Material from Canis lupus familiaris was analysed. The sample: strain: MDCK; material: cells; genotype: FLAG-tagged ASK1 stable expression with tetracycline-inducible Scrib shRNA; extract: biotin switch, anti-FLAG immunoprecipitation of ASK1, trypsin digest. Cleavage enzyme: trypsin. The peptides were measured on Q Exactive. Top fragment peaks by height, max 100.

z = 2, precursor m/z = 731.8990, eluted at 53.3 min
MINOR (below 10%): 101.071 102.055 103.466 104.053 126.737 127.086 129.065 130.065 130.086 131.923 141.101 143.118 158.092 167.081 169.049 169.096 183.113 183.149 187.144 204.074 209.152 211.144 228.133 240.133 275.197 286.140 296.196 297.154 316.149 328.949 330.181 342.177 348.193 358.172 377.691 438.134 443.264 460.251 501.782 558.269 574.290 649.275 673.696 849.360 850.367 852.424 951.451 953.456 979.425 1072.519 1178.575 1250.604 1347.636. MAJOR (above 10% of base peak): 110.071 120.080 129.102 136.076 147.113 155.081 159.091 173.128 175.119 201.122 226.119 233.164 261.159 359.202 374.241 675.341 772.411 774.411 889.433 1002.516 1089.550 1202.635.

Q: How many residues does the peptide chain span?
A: 13 residues long.

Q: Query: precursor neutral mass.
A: Take the m/z, subtract 1.00728, multiply what remains by 2, and you get 1461.783 Da.

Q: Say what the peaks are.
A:
m/z 120.080: Imm-F
m/z 233.164: a2
m/z 261.159: b2
m/z 889.433: y8
m/z 1089.550: y10
m/z 1202.635: y11
m/z 774.411: y7
m/z 675.341: y6
m/z 1002.516: y9
m/z 201.122: internal LS
m/z 175.119: y1
m/z 359.202: y3
m/z 173.128: internal LS-CO
m/z 374.241: b3
m/z 330.181: internal FLS-H2O
m/z 574.290: y5
m/z 342.177: y3-NH3
m/z 443.264: b4-H2O
m/z 460.251: y4
m/z 348.193: internal FLS
m/z 316.149: internal SID
m/z 158.092: y1-NH3
m/z 183.113: internal LS-H2O
m/z 1072.519: y10-NH3
m/z 286.140: internal TPS

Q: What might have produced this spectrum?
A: LFLSIDVTNTPSR (0.99)

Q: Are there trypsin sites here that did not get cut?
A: No missed sites.